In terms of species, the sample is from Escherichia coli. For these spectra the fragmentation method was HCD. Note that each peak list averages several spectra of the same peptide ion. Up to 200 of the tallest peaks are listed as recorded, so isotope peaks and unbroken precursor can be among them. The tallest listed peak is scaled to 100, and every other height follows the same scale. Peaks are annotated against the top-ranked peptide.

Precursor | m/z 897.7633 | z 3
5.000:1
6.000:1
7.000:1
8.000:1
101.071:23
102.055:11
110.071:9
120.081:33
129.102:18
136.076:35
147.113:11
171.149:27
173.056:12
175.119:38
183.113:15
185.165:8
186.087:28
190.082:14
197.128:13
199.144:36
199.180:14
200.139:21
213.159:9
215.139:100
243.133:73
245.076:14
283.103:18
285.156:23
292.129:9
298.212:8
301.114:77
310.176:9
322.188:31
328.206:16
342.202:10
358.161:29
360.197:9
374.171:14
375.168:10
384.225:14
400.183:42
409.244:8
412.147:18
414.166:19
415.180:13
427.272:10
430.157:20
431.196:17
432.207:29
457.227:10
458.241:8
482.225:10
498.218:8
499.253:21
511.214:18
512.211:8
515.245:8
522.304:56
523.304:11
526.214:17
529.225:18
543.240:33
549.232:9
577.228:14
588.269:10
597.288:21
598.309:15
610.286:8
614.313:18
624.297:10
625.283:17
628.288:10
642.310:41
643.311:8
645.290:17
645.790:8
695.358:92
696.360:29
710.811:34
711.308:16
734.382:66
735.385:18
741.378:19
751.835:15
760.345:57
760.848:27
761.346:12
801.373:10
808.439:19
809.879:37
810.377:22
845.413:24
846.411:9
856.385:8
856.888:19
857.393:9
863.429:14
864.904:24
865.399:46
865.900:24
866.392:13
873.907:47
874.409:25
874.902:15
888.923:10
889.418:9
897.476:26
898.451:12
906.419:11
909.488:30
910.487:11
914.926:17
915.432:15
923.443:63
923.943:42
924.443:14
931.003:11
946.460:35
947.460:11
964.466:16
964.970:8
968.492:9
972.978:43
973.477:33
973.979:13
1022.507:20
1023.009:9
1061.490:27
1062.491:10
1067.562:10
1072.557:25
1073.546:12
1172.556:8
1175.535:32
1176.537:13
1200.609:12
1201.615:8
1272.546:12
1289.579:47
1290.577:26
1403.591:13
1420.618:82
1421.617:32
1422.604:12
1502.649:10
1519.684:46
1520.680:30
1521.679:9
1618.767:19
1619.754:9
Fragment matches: y1 +R (175.12), y2 +F (322.19), y4 +SI (522.30), y6 +PD (734.38), y7 +E (863.43), b2 +LE (243.13), b3 +D (358.16), b4 +G (415.18), b5 +Q (543.24), b6 +V (642.31), b7 +V (741.38), b9 +VQ (968.49), b10 +V (1067.56), y7-H2O (845.41), b5-NH3 (526.21), b6-H2O (624.30), b6-NH3 (625.28), a2 (215.14), a5 (515.25), a6 (614.31), internal GQV (285.16), internal VVV (298.21), internal DGQ (301.11), internal GQVV (384.23), internal DGQV (400.18), internal EDGQ (430.16), internal QVVM (458.24), imm(Q) (101.07), imm(E) (102.06), imm(F) (120.08), y4+i (523.30), b6+i (643.31), y6+i (735.39), y7-H2O+i (846.41)
Candidate peptides:
- LEDGQVVVQVVMNNDM[Carbamidomethyl]EPDSIFR, medium
- LEDGQVVVQVVM[Carbamidomethyl]NNDMEPDSIFR, very low
Positional isomers that this scan does not fully resolve.
Species: Escherichia coli